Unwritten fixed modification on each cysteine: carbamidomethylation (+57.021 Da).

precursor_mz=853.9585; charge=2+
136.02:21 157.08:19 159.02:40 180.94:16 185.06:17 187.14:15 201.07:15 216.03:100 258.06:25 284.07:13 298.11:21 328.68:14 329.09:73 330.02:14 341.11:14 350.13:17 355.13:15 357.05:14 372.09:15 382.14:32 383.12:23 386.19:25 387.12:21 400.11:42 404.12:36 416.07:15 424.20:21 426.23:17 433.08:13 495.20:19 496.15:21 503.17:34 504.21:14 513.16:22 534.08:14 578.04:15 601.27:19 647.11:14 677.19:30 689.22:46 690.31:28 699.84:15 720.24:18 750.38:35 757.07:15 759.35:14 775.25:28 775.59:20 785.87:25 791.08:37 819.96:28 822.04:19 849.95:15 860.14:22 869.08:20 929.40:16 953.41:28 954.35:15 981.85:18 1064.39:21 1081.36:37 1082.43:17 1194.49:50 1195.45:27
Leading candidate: SQLALIQTYWVQEK
Match confidence: confident, 99%
Alternative assignments: none
Modifications: none
Theoretical neutral mass: 1705.9039 Da
Matched intensity: 48%
Cleavages seen: 9 of 13
From protein: Porphobilinogen deaminase (hemC, Q10VY0)
Residues whose order the peaks leave open: S1-Q2, T8-Y9, Q12-K14
Peak annotations:
mz,ion
136.02,imm Y
159.02,imm W
216.03,b2
258.06,y2-H2O
329.09,b3
372.09,a4
382.14,b4-H2O
400.11,b4
404.12,y3
495.20,b5-H2O
496.15,b5-NH3
503.17,y4
504.21,y4 M+1
513.16,b5
689.22,y5
953.41,y7
954.35,y7 M+1
1064.39,y8-NH3
1081.36,y8
1082.43,y8 M+1
1194.49,y9
1195.45,y9 M+1

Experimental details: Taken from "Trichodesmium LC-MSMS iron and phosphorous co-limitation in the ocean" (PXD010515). Species of origin: Trichodesmium erythraeum IMS101. Experimental condition: strain: IMS101. Digestion was done with trypsin. Run on Orbitrap Fusion. Fragment masses are of low resolution, good to about 0.5 m/z.